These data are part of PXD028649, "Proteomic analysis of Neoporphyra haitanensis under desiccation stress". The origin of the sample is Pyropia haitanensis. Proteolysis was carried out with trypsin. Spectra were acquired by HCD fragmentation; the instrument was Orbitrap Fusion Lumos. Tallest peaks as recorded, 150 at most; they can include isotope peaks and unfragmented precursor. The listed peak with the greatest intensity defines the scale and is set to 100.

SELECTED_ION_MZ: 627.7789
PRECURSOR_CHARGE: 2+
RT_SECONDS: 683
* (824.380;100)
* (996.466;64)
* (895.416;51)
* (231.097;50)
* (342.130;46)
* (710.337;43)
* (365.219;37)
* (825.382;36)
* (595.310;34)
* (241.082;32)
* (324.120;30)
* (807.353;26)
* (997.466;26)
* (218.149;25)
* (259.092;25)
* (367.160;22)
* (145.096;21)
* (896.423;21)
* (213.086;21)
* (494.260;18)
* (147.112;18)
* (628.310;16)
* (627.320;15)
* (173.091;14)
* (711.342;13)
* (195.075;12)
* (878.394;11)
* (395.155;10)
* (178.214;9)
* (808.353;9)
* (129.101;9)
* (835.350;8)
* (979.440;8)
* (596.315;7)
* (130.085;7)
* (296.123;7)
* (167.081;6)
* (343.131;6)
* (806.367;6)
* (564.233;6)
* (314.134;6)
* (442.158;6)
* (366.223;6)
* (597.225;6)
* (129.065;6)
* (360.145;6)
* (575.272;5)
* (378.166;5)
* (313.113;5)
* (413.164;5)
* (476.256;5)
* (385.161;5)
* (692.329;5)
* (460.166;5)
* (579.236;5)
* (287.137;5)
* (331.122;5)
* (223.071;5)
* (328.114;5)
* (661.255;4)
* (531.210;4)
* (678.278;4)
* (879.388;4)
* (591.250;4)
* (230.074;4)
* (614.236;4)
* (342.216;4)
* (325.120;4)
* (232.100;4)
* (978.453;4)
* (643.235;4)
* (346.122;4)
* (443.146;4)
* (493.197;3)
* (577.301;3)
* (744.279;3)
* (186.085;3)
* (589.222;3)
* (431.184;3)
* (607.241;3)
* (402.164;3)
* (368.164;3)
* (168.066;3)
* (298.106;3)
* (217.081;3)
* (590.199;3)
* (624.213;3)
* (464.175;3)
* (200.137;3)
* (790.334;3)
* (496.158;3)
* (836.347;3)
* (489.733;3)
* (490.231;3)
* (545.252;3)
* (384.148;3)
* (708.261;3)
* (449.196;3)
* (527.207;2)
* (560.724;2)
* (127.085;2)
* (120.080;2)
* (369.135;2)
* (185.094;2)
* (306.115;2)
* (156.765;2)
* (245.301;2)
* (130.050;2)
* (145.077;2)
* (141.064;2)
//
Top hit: EETANDTEFAK
Match confidence: confident
Mods: none
Stretches of unproven order: none
What each peak is:
y1	147.11
y2	218.15
y3	365.22
y4	494.26
y5	595.31
y6	710.34
y7	824.38
y8	895.42
y9	996.47
b2	259.09
b3	360.15
b4	431.18
y1-H2O	129.10
y1-NH3	130.09
y4-H2O	476.26
y5-H2O	577.30
y6-H2O	692.33
y7-H2O	806.37
y7-NH3	807.35
y8-NH3	878.39
y9-H2O	978.45
y9-NH3	979.44
y9-H2O++	489.73
b2-H2O	241.08
b3-H2O	342.13
b4-H2O	413.16
b5-H2O	527.21
b7-NH3	744.28
a2	231.10
int(TA-CO)	145.10
int(TA)	173.09
int(DT)	217.08
int(TAN)	287.14
int(TEF)	378.17
int(TAND)	402.16
int(NDTE)	460.17
int(DTEF)	493.20
immonium F	120.08
a2 13C	232.10
b3-H2O 13C	343.13
y3 13C	366.22
y9-H2O++ 13C	490.23
y5 13C	596.32
y6 13C	711.34
y7-NH3 13C	808.35
y7 13C	825.38
y8 13C	896.42
y9 13C	997.47